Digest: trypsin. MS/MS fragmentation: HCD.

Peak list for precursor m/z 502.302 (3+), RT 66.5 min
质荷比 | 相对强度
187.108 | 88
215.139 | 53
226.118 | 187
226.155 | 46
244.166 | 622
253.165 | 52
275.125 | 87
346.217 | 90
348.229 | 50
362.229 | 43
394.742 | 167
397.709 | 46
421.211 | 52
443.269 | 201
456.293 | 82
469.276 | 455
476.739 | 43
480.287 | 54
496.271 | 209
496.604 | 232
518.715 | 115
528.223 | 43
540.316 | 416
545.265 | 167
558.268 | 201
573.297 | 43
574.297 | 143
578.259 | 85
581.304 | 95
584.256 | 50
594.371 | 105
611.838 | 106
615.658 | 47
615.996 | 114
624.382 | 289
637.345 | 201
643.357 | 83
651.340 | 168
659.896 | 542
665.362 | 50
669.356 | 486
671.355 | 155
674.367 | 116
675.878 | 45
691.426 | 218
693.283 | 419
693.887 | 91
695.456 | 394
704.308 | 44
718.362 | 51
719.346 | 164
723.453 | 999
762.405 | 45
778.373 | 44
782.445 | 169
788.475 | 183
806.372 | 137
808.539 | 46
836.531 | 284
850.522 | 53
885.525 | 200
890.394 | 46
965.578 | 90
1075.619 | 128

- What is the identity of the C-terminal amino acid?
  Lysine, written K.

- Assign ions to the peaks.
  244.166 y2; 469.276 y4; 540.316 y5; 669.356 y6; 782.445 y7; 659.896 y12++; 187.108 b2; 456.293 b4; 624.382 b6; 723.453 b7; 362.229 b7++; 836.531 b8; 965.578 b9; 226.155 y2-H2O; 695.456 a7; 808.539 a8; 226.118 int. PQ

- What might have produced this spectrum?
  1. SVLRPAVLQ[Deamidated]APQPK: very high

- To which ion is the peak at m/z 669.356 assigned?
  Ion y6 is the peak at m/z 669.356: the last 6 residues (QAPQPK), charge 1+.